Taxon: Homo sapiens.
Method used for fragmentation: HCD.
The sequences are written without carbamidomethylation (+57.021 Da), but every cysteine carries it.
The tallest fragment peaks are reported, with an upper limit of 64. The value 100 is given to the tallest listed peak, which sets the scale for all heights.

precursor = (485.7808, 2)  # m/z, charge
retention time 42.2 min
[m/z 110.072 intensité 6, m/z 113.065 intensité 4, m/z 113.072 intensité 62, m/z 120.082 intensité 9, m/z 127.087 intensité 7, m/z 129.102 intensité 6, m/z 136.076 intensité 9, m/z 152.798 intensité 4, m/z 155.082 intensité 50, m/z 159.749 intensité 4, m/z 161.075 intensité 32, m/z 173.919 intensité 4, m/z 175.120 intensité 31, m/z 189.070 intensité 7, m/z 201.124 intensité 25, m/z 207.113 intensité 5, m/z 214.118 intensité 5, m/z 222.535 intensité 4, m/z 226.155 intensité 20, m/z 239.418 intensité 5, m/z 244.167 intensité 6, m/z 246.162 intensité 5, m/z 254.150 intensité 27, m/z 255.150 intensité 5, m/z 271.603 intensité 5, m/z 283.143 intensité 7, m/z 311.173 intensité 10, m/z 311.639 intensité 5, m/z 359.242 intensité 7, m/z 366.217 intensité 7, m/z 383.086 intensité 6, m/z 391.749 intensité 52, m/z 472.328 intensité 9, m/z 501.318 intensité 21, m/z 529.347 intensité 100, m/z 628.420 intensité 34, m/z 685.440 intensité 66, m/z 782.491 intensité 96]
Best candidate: GMPGVGLLAR, probability 99%
Precursor mass error: +4.2 ppm | Explained intensity: 69% | Bonds covered: 7 of 9 | Organism: Homo sapiens | Order not shown by the fragments: G1-M2, L8-A9
Peak annotations: 127.087 int PG-CO | 155.082 int PG | 161.075 a2 | 175.120 y1 | 189.070 b2 | 214.118 int GVG | 254.150 int PGV | 311.173 int PGVG | 359.242 y3 | 391.749 y8(2+) | 472.328 y4 | 529.347 y5 | 628.420 y6 | 685.440 y7 | 782.491 y8